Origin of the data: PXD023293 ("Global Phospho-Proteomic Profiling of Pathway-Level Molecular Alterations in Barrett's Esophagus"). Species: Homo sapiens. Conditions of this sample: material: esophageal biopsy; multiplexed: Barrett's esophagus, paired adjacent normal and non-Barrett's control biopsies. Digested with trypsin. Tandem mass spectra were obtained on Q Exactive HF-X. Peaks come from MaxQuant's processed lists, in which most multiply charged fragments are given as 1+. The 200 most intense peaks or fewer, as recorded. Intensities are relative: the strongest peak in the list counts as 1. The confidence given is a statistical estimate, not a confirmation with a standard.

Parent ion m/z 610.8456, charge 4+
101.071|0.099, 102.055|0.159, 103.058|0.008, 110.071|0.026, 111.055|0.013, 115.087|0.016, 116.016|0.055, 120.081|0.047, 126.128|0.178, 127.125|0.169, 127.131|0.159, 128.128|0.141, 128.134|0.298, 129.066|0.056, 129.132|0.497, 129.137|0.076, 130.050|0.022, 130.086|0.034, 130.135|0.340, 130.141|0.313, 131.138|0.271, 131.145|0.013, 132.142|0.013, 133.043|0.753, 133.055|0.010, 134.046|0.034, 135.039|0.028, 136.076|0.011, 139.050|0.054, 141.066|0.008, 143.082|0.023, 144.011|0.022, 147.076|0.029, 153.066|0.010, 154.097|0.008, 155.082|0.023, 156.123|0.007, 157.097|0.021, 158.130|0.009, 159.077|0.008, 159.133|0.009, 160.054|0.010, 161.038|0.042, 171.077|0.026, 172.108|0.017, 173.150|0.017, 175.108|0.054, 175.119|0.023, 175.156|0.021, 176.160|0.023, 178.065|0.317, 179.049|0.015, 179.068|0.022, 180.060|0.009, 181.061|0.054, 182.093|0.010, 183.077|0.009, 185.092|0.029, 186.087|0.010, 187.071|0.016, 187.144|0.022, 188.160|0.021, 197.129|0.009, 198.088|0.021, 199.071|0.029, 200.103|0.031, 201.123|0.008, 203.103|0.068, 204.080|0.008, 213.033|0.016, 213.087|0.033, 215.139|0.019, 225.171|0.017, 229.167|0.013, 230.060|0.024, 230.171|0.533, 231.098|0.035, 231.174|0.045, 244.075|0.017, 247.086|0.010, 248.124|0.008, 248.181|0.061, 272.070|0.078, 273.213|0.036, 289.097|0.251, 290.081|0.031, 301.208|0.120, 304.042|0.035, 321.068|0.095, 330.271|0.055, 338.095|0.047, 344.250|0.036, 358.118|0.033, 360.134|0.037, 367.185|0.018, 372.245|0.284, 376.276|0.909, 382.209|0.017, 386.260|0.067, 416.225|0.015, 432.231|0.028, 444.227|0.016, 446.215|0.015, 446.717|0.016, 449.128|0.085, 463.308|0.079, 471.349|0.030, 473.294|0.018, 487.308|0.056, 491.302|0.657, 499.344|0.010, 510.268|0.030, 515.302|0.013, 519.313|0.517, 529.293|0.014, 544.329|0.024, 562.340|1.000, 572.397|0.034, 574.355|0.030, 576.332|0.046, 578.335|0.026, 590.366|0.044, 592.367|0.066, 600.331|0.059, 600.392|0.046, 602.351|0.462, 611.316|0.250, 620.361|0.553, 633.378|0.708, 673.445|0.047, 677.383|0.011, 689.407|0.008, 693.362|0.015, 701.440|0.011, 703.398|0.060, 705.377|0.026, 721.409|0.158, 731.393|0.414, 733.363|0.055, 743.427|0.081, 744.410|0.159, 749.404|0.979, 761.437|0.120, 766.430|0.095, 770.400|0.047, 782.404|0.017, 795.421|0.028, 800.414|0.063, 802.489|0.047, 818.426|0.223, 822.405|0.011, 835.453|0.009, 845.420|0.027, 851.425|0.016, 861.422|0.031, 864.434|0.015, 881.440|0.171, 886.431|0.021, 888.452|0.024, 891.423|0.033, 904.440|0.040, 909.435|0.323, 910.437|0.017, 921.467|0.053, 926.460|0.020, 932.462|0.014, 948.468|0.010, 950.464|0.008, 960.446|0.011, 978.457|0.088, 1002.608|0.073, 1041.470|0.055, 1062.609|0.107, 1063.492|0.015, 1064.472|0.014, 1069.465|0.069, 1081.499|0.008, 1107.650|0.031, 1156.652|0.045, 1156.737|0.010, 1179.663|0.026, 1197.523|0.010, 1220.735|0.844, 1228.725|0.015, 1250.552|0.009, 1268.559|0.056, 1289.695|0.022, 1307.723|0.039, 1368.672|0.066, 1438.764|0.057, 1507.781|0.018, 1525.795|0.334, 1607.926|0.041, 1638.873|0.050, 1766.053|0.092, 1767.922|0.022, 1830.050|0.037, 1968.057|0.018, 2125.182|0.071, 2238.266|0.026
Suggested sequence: TTIK[+229.1629]EISMQK[+229.1629]EDDSK[+229.1629]
Est. probability: 90%
Formula: C96[13C]12H185N22[15N]3O35S
Mass error: +1.4 ppm
Share of listed intensity explained: 28%
Bonds covered: 13 of 14
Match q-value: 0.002
Source protein: Desmoplakin (DSP, P15924)
Protein positions: 1219-1233
Observed mass: 2439.353 Da
Marked peaks:
101.071,Q immonium
102.055,E immonium
103.058,E immonium isotope
126.128,reporter ion
127.125,reporter ion
127.131,reporter ion
128.128,reporter ion
128.134,reporter ion
129.132,reporter ion
129.137,reporter ion
130.135,reporter ion
130.141,reporter ion
131.138,reporter ion
131.145,reporter ion
132.142,reporter ion isotope
175.108,a2+
185.092,b2-H2O+
203.103,b2+
230.171,tag ion
231.174,tag ion isotope
376.276,y1+
463.308,y2+
578.335,y3+
673.445,b4+
693.362,y4+
802.489,b5+
822.405,y5+
1002.608,b7+
1179.663,y6+
1307.723,y7+
1438.764,y8+
1507.781,y9-H2O+
1525.795,y9+
1638.873,y10+
1767.922,y11+
2125.182,y12+
2238.266,y13+